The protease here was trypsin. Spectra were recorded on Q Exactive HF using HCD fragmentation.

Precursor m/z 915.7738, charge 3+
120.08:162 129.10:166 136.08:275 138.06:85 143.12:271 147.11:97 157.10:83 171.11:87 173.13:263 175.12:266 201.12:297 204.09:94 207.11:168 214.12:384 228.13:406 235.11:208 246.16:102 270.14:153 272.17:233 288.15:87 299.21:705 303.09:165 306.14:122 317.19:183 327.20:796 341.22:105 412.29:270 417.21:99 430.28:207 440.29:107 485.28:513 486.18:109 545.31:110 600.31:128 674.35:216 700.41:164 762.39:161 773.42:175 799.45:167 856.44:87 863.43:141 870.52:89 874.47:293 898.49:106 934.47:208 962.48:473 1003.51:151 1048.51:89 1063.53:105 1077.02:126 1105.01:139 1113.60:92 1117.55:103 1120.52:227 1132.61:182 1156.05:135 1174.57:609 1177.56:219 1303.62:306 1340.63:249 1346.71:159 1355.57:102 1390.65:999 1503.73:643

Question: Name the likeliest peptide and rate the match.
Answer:
1) SISFASGGDPDTTDYVAYVAKDPVNR (confidence 98%)

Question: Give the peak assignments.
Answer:
175.12 y1
485.28 y4
600.31 y5
799.45 y7
1132.61 y10
856.44 y15++
962.48 y17++
1048.51 y19++
1077.02 y20++
1120.52 y21++
1156.05 y22++
201.12 b2
288.15 b3
270.14 b3-H2O
417.21 b4-H2O
173.13 a2
299.21 internal-VAK
306.14 internal-SFA
120.08 F immonium
136.08 Y immonium
Another precursor seems to contribute: GVGIISEGNETVEDIAAR (2+, m/z 915.47): b2 157.10, b3 214.12, y2 246.16, y3 317.19, b4 327.20, y4 430.28, b5 440.29, y5 545.31, y6 674.35, y7 773.42, y8 874.47, y9 1003.51, y10 1117.55, y11 1174.57, y12 1303.62, y13 1390.65, y14 1503.73